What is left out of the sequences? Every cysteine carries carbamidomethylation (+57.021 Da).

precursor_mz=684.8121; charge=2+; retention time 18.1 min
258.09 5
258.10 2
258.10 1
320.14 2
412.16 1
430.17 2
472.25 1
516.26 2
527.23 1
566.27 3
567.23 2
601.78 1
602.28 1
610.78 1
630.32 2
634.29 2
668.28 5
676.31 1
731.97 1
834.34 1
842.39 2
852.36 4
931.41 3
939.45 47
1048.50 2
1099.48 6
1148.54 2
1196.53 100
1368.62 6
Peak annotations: 472.25 [y4], 630.32 [y6 +AS], 842.39 [y8 +PD], 939.45 [y9 +P], 1099.48 [y10 +C], 1196.53 [y11 +P], 634.29 [y12^2 +A], 430.17 [b4], 527.23 [b5 +P], 1368.62 [prec], 258.09 [int PC]
Likeliest peptide: TAPCPPDASPAER (high)
Modified residues: only the fixed ones | Molecular formula: C56H89N17O21S | Error: -3.2 ppm | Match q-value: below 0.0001 | Source protein: N-acetylmuramate/N-acetylglucosamine kinase (amgK, Q9A2M2) | Protein positions: 58-70 | Organism: Caulobacter vibrioides | Neutral mass: 1367.610 Da | Specificity: one end was not made by the enzyme | Residues whose order the peaks leave open: P6-D7, A8-S9, P10-R13

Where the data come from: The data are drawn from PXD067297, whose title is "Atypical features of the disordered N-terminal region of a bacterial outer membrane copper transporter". The sample was obtained from Caulobacter vibrioides NA1000. Conditions of this sample: strain: NA1000; medium: PYE. Proteolysis was carried out with trypsin. The experiment used timsTOF Pro as its mass spectrometer.